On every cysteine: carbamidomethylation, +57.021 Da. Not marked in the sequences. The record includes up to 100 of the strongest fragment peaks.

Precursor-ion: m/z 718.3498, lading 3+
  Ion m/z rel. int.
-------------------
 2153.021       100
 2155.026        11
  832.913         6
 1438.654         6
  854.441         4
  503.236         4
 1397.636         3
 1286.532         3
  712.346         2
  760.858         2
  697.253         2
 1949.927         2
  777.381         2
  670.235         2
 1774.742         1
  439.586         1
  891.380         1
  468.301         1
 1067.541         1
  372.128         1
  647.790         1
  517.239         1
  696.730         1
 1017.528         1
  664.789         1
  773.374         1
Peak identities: 503.236 is y5; 854.441 is y8; 1067.541 is y10; 832.913 is y16++; 760.858 is b15-NH3++; 712.346 is parent-H2O+++
Candidates: {"SDTGKPTAEQANVHTLPGSDK": "low, 60%", "other": "low, 40%"}
Precursor neutral mass: 2152.028 Da

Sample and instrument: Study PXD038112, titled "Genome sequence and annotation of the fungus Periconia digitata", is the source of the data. Species: Periconia digitata. Sample details: strain: Y3 (CNCM I-4278); material: mycelium. Proteolytic enzyme: trypsin. Analysis was carried out on timsTOF Pro.